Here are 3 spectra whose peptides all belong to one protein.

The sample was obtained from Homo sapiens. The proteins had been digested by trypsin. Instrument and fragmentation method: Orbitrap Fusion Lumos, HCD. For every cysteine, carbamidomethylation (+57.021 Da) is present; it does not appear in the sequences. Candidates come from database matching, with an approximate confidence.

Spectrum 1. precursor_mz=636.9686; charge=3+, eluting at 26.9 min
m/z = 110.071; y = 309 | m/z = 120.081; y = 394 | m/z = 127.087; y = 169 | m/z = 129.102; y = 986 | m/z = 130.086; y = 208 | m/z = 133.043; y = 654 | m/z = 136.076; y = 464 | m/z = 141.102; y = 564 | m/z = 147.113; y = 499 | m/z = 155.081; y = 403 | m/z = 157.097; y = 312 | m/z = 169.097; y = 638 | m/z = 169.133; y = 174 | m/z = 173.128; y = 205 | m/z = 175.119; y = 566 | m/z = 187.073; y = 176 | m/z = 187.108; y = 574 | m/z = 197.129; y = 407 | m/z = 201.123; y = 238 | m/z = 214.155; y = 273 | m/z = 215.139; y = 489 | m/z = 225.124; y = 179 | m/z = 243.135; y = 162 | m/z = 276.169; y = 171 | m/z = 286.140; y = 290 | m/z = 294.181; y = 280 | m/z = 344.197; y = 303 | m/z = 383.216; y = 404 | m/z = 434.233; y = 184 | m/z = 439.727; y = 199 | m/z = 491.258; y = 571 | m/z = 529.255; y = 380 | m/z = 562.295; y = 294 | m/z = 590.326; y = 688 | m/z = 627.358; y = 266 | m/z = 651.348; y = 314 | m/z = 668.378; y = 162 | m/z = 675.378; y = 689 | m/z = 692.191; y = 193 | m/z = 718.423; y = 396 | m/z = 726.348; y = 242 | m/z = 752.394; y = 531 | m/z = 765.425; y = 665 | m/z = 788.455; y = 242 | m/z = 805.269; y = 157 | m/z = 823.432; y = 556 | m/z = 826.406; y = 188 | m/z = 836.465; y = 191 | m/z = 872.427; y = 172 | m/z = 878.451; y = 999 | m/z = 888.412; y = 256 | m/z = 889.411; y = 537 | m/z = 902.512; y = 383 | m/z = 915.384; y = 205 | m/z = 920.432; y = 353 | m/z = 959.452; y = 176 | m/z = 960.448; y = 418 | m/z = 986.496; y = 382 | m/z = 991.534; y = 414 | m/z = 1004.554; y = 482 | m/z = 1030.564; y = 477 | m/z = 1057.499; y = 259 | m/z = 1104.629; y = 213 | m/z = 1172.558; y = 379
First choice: CPCNCLLICKVTSQR
Certainty: 99%
Ions assigned: 133.043: a1 | 175.119: y1 | 439.727: y7++ | 491.258: y4 | 590.326: y5 | 692.191: b5 | 718.423: y6 | 805.269: b6 | 826.406: y13++ | 878.451: y7 | 991.534: y8 | 1104.629: y9
Probable co-eluting peptide: VGEYATYEAIR, 2+, precursor 636.32. Ions: 157.097: b2 | 286.140: b3 | 651.348: y5 | 752.394: y6 | 823.432: y7 | 986.496: y8 | 1172.558: y10

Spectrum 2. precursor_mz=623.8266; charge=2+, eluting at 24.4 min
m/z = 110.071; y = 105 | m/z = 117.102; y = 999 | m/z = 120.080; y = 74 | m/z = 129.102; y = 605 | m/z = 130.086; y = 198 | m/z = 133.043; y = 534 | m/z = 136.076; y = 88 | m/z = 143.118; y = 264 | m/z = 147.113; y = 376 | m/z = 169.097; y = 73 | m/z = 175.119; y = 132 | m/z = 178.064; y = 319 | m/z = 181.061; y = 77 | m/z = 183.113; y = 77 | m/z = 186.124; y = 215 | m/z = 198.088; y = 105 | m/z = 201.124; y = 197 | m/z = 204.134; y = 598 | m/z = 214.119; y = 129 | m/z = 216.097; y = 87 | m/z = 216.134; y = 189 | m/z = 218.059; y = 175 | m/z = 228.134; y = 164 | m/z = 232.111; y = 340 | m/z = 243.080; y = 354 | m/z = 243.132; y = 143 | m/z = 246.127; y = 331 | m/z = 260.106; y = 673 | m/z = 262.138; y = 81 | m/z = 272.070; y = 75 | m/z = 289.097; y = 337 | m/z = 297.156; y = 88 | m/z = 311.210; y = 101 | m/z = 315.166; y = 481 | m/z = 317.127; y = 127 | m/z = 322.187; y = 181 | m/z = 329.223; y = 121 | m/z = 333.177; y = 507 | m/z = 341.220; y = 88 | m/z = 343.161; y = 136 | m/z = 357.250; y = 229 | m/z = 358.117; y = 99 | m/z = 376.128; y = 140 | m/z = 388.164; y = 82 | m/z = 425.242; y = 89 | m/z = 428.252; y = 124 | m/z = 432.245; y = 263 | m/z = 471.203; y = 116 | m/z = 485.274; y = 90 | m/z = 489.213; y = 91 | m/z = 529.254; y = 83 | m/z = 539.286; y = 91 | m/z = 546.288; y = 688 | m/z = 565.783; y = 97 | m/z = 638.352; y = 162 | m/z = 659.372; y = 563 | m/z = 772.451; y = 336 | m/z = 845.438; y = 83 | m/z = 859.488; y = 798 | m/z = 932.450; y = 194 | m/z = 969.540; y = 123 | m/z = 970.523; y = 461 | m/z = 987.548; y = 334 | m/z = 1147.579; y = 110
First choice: VCQSLINVEGK
Certainty: 99%
Ions assigned: 129.102: y1-H2O | 130.086: y1-NH3 | 133.043: immonium C(cam) | 147.113: y1 | 183.113: SL-H2O internal | 186.124: y2-H2O | 198.088: QS-H2O internal | 201.124: SL internal | 204.134: y2 | 214.119: NV internal | 216.097: QS internal | 228.134: IN internal | 232.111: a2 | 260.106: b2 | 289.097: CQ internal | 315.166: y3-H2O | 333.177: y3 | 341.220: LIN internal | 343.161: NVE internal | 358.117: CQS-H2O internal | 376.128: CQS internal | 388.164: b3 | 428.252: SLIN internal | 432.245: y4 | 485.274: y9-H2O++ | 489.213: CQSL internal | 546.288: y5 | 565.783: y10-NH3++ | 659.372: y6 | 772.451: y7 | 859.488: y8 | 969.540: y9-H2O | 970.523: y9-NH3 | 987.548: y9 | 1147.579: y10

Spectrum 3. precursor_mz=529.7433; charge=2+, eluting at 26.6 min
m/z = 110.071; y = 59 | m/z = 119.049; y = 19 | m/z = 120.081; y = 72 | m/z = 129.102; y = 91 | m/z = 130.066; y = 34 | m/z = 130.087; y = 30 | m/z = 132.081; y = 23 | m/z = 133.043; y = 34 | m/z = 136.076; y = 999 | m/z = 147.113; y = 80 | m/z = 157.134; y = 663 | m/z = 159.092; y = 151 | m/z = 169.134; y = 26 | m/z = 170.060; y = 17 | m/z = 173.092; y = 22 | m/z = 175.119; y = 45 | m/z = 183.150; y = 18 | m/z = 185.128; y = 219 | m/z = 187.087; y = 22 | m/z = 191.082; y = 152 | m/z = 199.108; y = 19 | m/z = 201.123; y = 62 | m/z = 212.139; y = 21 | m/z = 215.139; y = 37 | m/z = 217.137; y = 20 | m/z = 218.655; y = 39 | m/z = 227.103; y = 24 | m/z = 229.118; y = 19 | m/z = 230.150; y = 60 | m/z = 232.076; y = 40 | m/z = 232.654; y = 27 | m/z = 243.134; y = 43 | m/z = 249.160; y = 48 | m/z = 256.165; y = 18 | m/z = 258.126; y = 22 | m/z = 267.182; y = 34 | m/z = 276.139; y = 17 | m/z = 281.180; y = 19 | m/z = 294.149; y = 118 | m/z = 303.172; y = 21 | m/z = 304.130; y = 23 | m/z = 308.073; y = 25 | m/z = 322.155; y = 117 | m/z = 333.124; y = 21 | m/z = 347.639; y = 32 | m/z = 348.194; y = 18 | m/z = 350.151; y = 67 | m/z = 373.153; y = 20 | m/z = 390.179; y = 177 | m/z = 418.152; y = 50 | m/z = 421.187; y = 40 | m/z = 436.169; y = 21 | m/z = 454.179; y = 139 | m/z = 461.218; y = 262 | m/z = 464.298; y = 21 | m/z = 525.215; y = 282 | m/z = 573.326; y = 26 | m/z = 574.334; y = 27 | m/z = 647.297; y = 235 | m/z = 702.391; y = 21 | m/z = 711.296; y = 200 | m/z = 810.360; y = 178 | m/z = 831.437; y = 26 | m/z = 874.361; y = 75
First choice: ALYWACM(ox)K
Certainty: 99%
Ions assigned: 129.102: y1-H2O | 130.087: y1-NH3 | 133.043: immonium C(cam) | 136.076: immonium Y | 147.113: y1 | 157.134: a2 | 159.092: immonium W | 185.128: b2 | 230.150: y2-CH4SO | 232.076: AC internal | 258.126: WA internal | 276.139: y2-H2O | 294.149: y2 | 308.073: CM(ox) internal | 322.155: YW-CO internal | 347.639: y5-NH3++ | 348.194: b3 | 350.151: YW internal | 390.179: y3-CH4SO | 418.152: WAC internal | 421.187: YWA internal | 436.169: y3-H2O | 454.179: y3 | 461.218: y4-CH4SO | 525.215: y4 | 647.297: y5-CH4SO | 711.296: y5 | 810.360: y6-CH4SO | 874.361: y6

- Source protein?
  Type 1 phosphatidylinositol 4,5-bisphosphate 4-phosphatase (PIP4P1, Q86T03).

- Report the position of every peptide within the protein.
  VCQSLINVEGK (86-96), CPCNCLLICKVTSQR (125-139), ALYWACMK (261-268).

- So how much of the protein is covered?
  12% of the sequence (34 out of 277 residues).